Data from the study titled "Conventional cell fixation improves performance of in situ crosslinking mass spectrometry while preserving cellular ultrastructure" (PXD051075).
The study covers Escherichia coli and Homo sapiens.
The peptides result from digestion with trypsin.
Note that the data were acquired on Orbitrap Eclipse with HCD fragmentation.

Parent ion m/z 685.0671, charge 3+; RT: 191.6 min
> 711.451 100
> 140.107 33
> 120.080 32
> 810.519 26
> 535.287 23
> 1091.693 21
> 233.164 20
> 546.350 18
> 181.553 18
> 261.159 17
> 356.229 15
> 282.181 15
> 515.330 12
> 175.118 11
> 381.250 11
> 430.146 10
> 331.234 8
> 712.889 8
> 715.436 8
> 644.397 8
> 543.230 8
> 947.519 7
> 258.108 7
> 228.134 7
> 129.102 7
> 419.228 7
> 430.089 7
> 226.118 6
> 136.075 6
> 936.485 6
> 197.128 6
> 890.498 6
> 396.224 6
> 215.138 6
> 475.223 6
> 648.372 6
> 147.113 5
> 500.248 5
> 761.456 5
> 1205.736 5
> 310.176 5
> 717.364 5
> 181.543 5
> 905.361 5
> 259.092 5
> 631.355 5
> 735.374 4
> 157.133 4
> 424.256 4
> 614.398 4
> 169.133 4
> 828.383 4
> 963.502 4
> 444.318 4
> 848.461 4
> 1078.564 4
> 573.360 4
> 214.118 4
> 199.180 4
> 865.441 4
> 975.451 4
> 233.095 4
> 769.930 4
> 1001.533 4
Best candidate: LFLTMEINPK(+56.03)VPVNLLR
Match probability: 90%
Monoisotopic mass: 2052.1806 Da | Precursor mass error: -0.5 ppm | Matched intensity: 59% | Bond coverage: 9 of 16 | Source protein: Cytoplasmic dynein 1 heavy chain 1 (DYNC1H1, Q14204) | Organism: Homo sapiens | Neutral mass: 2052.179 Da | Residues the ladder does not order: L1-F2, L3-E6, P9-K10, N14-L16
Peak annotations:
* 120.080 = Imm-F
* 169.133 = VP-CO internal
* 175.118 = y1
* 197.128 = VP internal
* 214.118 = VN internal
* 215.138 = LT internal
* 228.134 = IN internal
* 233.095 = TM internal
* 233.164 = a2
* 261.159 = b2
* 282.181 = PK(+56.03) internal
* 356.229 = y6 2+
* 381.250 = PK(+56.03)V internal
* 396.224 = NPK(+56.03) internal
* 424.256 = PVNL internal
* 475.223 = LTME internal
* 515.330 = y4
* 546.350 = y9 2+
* 614.398 = y5
* 711.451 = y6
* 715.436 = y12-H2O 2+
* 717.364 = b6-H2O
* 735.374 = b6
* 769.930 = b13 2+
* 810.519 = y7
* 848.461 = b7
* 1091.693 = y9
* 1205.736 = y10